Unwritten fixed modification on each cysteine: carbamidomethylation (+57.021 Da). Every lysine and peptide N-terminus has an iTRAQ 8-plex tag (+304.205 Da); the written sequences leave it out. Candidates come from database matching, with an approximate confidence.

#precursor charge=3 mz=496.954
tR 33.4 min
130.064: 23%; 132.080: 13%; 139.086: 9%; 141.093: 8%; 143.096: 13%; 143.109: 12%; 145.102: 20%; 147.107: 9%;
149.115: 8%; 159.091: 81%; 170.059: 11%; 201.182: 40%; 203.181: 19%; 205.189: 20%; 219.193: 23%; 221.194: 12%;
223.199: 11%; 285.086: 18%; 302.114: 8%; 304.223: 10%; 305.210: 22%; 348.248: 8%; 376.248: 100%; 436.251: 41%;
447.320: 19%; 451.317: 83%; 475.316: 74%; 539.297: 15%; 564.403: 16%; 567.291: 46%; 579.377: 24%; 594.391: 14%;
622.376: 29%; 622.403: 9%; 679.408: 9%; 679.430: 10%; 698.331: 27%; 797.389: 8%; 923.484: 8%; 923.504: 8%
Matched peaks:
y1 451.317
y3 579.377
b1 436.251
b2 567.291
b3 698.331
a2 539.297
whole tag 305.210
Peptide: MMMVLGAK
Match confidence: 99%
Modifications: only the fixed ones
Monoisotopic mass: 1487.8488 Da
Matched intensity: 28%
Cleavages seen: 5 of 7
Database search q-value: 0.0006
Organism: Felis catus
Measured neutral mass: 1487.840 Da
Stretches of unproven order: V4-L5, G6-A7

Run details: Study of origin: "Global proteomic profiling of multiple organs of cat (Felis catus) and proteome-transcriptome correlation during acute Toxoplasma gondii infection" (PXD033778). Species: Felis catus. Conditions of this sample: time: 7 days post-infection. The digestion used trypsin. Acquired on TripleTOF 5600.